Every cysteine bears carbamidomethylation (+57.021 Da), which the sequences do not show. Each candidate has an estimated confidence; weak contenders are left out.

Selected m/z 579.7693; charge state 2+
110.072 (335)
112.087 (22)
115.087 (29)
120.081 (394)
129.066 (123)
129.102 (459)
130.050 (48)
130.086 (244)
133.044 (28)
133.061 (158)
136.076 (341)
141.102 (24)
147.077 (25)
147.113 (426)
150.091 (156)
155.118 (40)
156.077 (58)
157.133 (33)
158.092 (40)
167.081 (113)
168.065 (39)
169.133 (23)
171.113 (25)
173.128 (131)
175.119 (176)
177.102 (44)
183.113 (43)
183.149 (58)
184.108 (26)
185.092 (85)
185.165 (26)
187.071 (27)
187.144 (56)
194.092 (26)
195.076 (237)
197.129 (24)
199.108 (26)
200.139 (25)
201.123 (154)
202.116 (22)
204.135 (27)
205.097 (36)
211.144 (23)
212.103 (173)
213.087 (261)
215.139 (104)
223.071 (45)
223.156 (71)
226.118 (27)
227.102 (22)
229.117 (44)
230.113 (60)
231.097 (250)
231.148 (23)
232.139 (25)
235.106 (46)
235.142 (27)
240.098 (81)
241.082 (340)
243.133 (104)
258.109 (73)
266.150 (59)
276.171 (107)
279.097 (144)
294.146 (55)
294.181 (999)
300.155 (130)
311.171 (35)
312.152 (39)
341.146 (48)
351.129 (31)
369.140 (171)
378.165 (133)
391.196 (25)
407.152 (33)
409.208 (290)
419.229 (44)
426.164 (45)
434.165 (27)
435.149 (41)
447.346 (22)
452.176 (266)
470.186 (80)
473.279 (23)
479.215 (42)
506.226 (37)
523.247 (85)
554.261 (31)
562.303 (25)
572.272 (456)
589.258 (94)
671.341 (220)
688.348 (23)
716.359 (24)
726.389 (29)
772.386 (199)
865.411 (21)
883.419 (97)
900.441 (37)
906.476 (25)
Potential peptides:
1. EEQTVYDFK (prob. 0.99)
Molecular formula: C52H75N11O19; Share of listed intensity explained: 60%; Bonds covered: 7 of 8; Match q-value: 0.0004; From protein: SFRICE_021780 (SFRICE_021780, A0A2H1WJY3); Location: 335-343; Organism: Spodoptera frugiperda; Measured neutral mass: 1157.524 Da; Order not fixed by the main ion series: none
Peaks accounted for:
120.081,imm F
129.102,y1-H2O
130.086,y1-NH3
136.076,imm Y
147.113,y1
173.128,TV-CO internal
183.113,TV-H2O internal
201.123,TV internal
202.116,QT-CO internal
212.103,QT-H2O internal
230.113,QT internal
231.097,a2
240.098,EQ-H2O internal
241.082,b2-H2O
258.109,EQ internal
276.171,y2-H2O
279.097,YD internal
294.181,y2
369.140,b3-H2O
378.165,VYD internal
391.196,y3-H2O
409.208,y3
426.164,YDF internal
470.186,b4-H2O
479.215,TVYD internal
554.261,y4-H2O
572.272,y4
671.341,y5
772.386,y6
883.419,y7-NH3
900.441,y7

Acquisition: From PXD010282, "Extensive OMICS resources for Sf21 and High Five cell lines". Species in the dataset: Spodoptera frugiperda and Trichoplusia ni. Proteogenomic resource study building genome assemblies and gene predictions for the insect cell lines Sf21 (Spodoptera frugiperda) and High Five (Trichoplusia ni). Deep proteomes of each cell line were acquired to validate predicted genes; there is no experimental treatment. Sample conditions: strain: Sf21; material: cells; extract: tryptic peptides, high pH reversed-phase prefractionated; method: MaxQuant Andromeda peak list, HCD FTMS. Digestion enzyme: trypsin. Fragment m/z values are singly charged equivalents where a charge could be assigned, and as recorded otherwise.